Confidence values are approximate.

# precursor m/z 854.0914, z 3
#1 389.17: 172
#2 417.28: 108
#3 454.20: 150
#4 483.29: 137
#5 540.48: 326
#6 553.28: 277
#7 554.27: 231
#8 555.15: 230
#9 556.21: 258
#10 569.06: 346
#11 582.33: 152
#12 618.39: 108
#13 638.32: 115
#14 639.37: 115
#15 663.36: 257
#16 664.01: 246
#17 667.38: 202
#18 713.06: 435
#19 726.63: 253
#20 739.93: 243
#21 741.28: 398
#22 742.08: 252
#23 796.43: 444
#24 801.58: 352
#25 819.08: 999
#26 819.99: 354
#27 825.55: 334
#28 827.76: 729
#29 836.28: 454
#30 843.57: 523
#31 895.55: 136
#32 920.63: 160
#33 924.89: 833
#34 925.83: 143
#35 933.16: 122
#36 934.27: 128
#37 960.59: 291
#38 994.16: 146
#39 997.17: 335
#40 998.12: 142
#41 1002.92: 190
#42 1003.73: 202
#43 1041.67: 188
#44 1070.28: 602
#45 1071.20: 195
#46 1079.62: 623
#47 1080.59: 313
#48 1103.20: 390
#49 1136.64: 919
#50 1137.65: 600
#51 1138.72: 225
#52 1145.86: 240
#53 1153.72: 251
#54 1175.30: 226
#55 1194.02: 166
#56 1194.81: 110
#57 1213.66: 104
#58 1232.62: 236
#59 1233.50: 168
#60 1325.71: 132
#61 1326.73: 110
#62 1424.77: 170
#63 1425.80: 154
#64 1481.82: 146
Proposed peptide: TPVPSTLM[Oxidation]PGGVD[Carbamidomethyl]VGPSVESYELR
Confidence in the match: doubtful, 35%
Fragment assignments:
y10: 1136.64
y9: 1079.62
y10 13C: 1137.65
b8: 843.57
y6: 796.43
b14^2: 713.06
b15^2: 741.28
y9^2: 540.48
y9 13C: 1080.59
b13^2: 663.36
b12: 1153.72
y5: 667.38
b14: 1424.77
b14 13C: 1425.80
b15: 1481.82
y7: 895.55
b13: 1325.71
y17^2: 933.16
b13 13C: 1326.73
y3: 417.28
y11^2: 618.39

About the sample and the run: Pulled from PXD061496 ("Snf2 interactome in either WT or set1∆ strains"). The sample was sourced from Saccharomyces cerevisiae. The sample: material: Snf2-GFP affinity purification; extract: GFP nanobody pull-down, in-gel trypsin digest. Digestion of the proteins employed trypsin. These spectra were measured on Orbitrap Fusion. Fragment masses are of low resolution, good to about 0.5 m/z.